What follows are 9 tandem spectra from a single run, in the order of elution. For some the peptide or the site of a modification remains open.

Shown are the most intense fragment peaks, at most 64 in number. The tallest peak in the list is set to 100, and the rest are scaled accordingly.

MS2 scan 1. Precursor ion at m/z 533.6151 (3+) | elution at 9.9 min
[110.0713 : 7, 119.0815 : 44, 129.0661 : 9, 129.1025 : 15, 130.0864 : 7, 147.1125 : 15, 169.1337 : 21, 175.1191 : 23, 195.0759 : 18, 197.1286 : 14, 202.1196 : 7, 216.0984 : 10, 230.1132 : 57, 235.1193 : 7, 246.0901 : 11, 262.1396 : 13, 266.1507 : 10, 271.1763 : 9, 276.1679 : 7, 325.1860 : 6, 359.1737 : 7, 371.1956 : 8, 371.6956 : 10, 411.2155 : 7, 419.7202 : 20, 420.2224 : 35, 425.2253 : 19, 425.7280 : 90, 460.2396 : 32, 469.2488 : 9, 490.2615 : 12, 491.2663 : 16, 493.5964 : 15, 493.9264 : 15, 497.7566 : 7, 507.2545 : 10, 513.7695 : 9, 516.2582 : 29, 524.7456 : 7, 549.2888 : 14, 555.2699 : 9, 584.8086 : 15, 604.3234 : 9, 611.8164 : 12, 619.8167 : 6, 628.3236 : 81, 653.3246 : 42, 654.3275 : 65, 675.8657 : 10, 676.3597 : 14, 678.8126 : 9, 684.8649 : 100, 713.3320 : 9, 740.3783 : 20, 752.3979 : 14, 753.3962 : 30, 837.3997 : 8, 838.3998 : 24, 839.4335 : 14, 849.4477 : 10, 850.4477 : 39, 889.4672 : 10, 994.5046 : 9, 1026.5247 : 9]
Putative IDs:
1. TQISAAHTREQLDK at M+1 (very high)
Peak labels: 110.07: immonium H; 129.10: y1-H2O; 130.09: y1-NH3; 147.11: y1; 202.12: a2; 230.11: b2; 262.14: y2; 325.19: b3-H2O; 513.77: y8^2; 549.29: y9^2; 584.81: y10^2; 628.32: y11^2; 675.87: y12-H2O^2; 684.86: y12^2; 740.38: y13-NH3^2; 889.47: y7; 1026.52: y8

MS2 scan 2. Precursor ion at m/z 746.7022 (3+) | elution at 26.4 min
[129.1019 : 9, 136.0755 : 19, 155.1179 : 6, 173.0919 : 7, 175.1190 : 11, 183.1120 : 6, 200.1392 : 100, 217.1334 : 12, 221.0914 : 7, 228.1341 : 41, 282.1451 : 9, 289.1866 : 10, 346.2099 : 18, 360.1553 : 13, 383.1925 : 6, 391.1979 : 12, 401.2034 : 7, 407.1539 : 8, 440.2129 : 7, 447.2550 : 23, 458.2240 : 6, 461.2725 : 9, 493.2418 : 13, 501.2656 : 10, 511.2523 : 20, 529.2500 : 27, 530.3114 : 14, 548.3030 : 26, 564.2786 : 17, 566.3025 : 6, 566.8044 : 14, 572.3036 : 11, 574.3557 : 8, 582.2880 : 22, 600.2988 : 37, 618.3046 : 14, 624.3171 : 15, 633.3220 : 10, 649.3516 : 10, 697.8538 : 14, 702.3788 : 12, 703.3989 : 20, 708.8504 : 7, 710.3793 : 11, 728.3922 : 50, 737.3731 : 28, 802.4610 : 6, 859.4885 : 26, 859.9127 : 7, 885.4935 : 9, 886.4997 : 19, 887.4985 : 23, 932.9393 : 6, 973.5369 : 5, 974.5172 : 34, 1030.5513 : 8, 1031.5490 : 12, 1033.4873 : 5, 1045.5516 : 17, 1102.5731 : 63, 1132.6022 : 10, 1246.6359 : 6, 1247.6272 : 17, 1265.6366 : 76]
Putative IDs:
1. ELLEHAASGHSVFHCLPAYR at M+1 (low)
2. PGEANLANESYVVKSSEVMGR at M+1 (very low)
More than one peptide fits the precursor and some of the fragments.
Peak labels for the leading candidate: 136.08: immonium Y; 175.12: y1; 932.94: y17-NH3^2

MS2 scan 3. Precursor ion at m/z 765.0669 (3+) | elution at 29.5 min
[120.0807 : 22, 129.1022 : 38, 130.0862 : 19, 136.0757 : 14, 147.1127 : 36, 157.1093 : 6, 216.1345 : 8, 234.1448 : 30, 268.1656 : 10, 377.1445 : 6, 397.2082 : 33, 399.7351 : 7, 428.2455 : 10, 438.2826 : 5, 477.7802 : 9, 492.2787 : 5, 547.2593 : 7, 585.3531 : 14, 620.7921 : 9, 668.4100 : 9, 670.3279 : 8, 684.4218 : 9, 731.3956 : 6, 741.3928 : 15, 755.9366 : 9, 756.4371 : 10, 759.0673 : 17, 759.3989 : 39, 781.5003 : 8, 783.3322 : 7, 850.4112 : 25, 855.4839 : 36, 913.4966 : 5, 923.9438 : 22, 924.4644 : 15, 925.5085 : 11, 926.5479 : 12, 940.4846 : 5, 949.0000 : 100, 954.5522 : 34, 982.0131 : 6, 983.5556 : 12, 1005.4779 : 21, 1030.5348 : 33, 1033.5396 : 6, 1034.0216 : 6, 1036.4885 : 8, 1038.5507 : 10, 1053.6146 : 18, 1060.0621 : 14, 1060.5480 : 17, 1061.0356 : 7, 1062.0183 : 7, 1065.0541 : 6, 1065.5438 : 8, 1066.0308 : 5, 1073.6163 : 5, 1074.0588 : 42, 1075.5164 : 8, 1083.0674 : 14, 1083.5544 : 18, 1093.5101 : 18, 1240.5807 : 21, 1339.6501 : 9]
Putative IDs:
1. RAPIFVGGGVVFGPRPC[+71.0371]DYSK (moderate)
Peak labels: 120.08: immonium F; 129.10: y1-H2O; 130.09: y1-NH3; 136.08: immonium Y; 147.11: y1; 216.13: y2-H2O; 234.14: y2; 397.21: y3; 399.74: b8^2; 428.25: b9^2; 438.28: b4; 477.78: b10^2; 547.26: y9^2; 585.35: b5; 620.79: y10^2; 670.33: y11^2; 684.42: b6; 755.94: b15^2; 756.44: b15^2 13C; 759.07: parent-H2O^3; 759.40: parent-NH3^3; 783.33: y6; 855.48: b9; 940.48: b18-NH3^2; 949.00: b18^2; 954.55: b10; 1030.53: b19^2; 1033.54: y19^2; 1036.49: y8; 1053.61: b11; 1065.54: b20-NH3^2; 1093.51: y9; 1240.58: y10; 1339.65: y11

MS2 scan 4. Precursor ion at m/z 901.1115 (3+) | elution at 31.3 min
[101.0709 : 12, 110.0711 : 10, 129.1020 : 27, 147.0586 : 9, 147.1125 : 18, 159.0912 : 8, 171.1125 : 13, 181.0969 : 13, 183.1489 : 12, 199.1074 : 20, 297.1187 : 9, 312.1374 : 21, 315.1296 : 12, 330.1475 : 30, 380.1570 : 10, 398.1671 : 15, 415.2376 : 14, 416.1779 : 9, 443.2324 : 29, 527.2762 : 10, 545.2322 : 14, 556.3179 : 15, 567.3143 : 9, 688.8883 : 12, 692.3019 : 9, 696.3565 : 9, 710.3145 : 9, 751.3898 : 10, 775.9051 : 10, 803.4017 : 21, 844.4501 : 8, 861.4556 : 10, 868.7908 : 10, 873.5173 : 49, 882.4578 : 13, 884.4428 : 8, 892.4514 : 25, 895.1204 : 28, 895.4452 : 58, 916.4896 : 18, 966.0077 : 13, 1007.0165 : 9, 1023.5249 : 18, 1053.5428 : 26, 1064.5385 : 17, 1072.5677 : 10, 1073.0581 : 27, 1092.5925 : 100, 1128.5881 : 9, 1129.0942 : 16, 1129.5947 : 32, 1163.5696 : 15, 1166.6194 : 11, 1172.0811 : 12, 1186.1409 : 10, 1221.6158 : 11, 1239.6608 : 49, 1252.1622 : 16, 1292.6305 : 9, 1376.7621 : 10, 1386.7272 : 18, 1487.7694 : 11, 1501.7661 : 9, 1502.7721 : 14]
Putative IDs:
1. QMWKDYEGIC[+71.0371]PIIHITNAQNQK (high)
Peak labels: 101.07: a1; 110.07: immonium H; 129.10: y1-H2O; 147.11: y1; 159.09: immonium W; 527.28: y9^2; 688.89: y12^2; 775.91: y13^2; 803.40: y7; 895.12: parent-H2O^3; 895.45: parent-NH3^3; 916.49: y8; 1007.02: y17^2; 1053.54: y9; 1064.54: y18^2; 1128.59: y19^2; 1129.09: y19^2 13C; 1129.59: y19^2 13C2; 1166.62: y10; 1221.62: y20^2; 1376.76: y12

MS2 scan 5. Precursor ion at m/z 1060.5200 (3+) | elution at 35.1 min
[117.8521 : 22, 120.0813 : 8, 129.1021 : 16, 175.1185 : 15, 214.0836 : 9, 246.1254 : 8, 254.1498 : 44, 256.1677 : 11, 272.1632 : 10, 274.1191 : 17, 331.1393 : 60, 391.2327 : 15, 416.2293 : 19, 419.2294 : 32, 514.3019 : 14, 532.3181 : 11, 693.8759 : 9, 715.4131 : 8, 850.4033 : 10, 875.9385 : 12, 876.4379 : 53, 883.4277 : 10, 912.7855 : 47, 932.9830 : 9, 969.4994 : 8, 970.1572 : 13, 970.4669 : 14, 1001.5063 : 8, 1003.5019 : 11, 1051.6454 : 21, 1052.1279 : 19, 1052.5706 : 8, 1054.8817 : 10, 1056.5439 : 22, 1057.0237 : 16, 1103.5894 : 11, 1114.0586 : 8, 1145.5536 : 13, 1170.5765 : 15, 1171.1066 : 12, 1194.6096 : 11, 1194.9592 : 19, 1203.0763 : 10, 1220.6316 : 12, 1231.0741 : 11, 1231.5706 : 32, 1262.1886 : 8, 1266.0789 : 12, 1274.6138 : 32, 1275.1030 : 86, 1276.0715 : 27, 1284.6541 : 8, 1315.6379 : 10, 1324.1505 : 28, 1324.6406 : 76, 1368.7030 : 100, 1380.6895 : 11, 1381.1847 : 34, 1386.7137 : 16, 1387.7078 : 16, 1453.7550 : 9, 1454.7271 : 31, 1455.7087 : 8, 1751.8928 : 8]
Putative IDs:
1. ATVFIVSGDNSSHAYN[+0.9840]EPEWMKQALVER (low)
2. ATVFIVSGDNSSHAYNEPEWMKQALVER at M+1 (very low)
3. ATVFIVSGDN[+0.9840]SSHAYNEPEWMKQALVER (very low)
The extra dalton could be deamidation or an isotope peak.
Peak labels for the leading candidate: 120.08: immonium F; 175.12: y1; 254.15: b3-H2O; 272.16: b3; 419.23: b4; 514.30: b5-H2O; 532.32: b5; 693.88: y11^2; 715.41: y6; 1001.51: y16^2; 1145.55: y19^2; 1203.08: y20^2; 1231.57: y21^2; 1266.08: y22-H2O^2; 1275.10: y22^2; 1315.64: b13; 1324.64: y23^2; 1368.70: y11-H2O; 1381.18: y24^2; 1386.71: y11; 1387.71: y11 13C

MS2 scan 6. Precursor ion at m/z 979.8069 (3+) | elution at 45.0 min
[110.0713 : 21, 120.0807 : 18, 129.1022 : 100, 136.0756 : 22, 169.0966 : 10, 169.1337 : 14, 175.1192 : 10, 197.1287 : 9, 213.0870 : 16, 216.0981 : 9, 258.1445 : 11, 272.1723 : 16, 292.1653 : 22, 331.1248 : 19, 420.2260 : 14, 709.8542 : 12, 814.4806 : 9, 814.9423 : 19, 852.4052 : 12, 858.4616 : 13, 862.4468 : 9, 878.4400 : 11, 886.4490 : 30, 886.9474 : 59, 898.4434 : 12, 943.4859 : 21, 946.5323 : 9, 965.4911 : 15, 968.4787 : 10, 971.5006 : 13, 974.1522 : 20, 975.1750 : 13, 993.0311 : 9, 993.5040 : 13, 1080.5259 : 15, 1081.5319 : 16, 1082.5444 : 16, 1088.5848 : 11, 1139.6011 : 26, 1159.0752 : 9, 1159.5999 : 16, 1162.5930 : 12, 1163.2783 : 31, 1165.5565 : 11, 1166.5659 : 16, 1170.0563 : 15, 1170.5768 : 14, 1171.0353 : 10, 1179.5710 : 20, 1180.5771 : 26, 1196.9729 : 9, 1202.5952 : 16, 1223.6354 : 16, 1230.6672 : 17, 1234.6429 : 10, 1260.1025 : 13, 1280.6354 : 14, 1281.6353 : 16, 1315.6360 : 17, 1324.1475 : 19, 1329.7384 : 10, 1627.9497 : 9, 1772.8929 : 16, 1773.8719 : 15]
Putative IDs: unknown

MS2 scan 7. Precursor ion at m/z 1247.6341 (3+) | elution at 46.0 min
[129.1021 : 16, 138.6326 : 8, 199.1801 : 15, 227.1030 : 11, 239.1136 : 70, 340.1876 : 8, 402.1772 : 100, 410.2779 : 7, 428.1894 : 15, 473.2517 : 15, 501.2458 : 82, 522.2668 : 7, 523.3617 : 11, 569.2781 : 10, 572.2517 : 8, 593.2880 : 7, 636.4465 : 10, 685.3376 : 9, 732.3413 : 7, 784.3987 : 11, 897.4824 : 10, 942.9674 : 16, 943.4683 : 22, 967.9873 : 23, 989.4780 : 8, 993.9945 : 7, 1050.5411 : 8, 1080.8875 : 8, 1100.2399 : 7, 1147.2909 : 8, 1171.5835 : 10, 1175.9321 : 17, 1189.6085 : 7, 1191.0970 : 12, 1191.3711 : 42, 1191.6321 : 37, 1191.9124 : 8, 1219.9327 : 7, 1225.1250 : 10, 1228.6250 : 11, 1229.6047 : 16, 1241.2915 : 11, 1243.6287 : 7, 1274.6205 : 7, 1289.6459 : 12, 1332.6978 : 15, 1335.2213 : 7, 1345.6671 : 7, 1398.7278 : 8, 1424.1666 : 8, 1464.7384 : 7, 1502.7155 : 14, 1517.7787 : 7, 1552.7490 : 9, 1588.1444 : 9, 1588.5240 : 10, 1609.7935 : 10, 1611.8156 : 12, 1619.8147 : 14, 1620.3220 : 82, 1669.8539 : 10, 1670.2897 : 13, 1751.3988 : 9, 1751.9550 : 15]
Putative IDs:
1. THYVPSQMQLVIAGDITPEQGKAWVEKYFGSMK at M+2 (moderate)
2. THYVPSQMQLVIAGDITPEQ[+0.9840]GKAWVEKYFGSMK at M+1 (very low)
The extra dalton could be deamidation or an isotope peak.
Peak labels for the leading candidate: 129.10: y1-H2O; 239.11: b2; 402.18: b3; 473.25: a4; 501.25: b4; 569.28: y5; 572.25: int. PSQMQ; 593.29: b10^2; 685.34: b6; 732.34: y6; 942.97: y16^2; 943.47: y16^2 13C; 967.99: b18-NH3^2; 989.48: y8; 1171.58: y21^2; 1241.29: parent-NH3^3; 1274.62: y10; 1345.67: y11; 1619.81: y29^2; 1620.32: y29^2 13C

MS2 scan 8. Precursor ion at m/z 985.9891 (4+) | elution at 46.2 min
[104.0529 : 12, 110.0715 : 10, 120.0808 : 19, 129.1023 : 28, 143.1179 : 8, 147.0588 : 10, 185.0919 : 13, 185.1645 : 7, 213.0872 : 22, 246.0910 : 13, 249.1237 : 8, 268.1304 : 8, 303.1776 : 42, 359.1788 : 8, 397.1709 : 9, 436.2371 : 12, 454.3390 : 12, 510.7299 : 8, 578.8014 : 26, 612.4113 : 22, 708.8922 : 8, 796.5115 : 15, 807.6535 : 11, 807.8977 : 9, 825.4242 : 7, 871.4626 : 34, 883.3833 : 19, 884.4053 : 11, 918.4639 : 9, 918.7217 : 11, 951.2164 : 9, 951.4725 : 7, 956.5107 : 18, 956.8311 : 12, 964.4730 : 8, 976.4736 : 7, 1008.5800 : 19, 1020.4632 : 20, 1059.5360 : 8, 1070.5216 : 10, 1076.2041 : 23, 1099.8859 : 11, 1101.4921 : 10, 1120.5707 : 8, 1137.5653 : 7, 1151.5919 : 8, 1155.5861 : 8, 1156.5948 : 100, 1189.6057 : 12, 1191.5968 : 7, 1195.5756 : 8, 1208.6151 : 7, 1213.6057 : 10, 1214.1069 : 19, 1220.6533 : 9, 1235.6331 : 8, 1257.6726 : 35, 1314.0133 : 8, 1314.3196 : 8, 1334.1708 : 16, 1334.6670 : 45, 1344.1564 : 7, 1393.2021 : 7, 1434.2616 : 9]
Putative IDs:
1. MNISVLDRFLKYVSVGSQSDADSATVPSTPGQTELAR at M+1 (low)
2. MNISVLDRFLKYVSVGSQ[+0.9840]SDADSATVPSTPGQTELAR (very low)
Peak labels for the leading candidate: 104.05: immonium M; 120.08: immonium F; 246.09: b2; 359.18: b3; 436.24: y8^2; 578.80: y11^2; 871.46: y8; 1059.54: y10; 1120.57: b20^2; 1137.57: y23^2; 1151.59: b33^3; 1156.59: y11; 1213.61: b22^2; 1214.11: b22^2 13C; 1334.17: b25-H2O^2; 1334.67: b25-NH3^2

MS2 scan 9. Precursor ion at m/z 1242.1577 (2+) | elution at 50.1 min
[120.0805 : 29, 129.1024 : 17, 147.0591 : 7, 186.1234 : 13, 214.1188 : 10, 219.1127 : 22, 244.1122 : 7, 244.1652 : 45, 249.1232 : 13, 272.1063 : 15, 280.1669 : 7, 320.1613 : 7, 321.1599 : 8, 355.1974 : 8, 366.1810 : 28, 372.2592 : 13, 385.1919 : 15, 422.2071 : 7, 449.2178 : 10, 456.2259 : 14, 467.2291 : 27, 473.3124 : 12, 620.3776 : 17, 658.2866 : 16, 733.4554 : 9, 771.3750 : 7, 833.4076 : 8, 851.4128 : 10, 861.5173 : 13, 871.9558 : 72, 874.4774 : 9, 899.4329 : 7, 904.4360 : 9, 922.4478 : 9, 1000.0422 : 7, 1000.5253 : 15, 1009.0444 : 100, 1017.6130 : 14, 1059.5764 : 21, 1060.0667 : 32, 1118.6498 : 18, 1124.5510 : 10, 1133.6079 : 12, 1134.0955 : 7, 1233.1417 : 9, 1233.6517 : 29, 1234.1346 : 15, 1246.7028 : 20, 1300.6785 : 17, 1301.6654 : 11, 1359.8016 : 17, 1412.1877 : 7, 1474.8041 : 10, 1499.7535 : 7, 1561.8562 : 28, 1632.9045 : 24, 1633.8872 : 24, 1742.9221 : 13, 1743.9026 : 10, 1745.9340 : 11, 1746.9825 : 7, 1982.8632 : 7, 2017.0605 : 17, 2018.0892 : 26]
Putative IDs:
1. FAFTPC[+71.0371]LASDIQTGVQLFTKPK (moderate)
Peak labels: 120.08: immonium F; 129.10: y1-H2O; 219.11: b2; 244.11: int. PC[+71.0371]-CO; 244.17: y2; 249.12: int. FT; 272.11: int. PC[+71.0371]; 320.16: int. AFT; 366.18: b3; 372.26: y3; 385.19: int. PC[+71.0371]L; 449.22: b4-H2O; 456.23: int. PC[+71.0371]LA; 467.23: b4; 473.31: y4; 620.38: y5; 658.29: int. PC[+71.0371]LASD; 733.46: y6; 833.41: b7-H2O; 851.41: b7; 861.52: y7; 904.44: b8-H2O; 922.45: b8; 1000.04: y18-H2O^2; 1000.53: y18-NH3^2; 1009.04: y18^2; 1017.61: y9; 1059.58: y19^2; 1118.65: y10; 1233.14: parent-H2O^2; 1233.65: parent-NH3^2; 1246.70: y11; 1359.80: y12; 1561.86: y14; 1632.90: y15; 2017.06: y18

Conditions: This sample is of Akkermansia muciniphila ATCC BAA-835 origin. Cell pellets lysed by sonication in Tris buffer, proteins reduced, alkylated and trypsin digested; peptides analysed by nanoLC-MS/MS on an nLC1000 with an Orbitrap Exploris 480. Sample conditions: strain: MucT (ATCC BAA-835); material: cells; medium: basal medium; treatment: vehicle control; time: 21 h. Protein digestion was performed with trypsin. MS2 spectra: HCD, acquired on Orbitrap Exploris 480.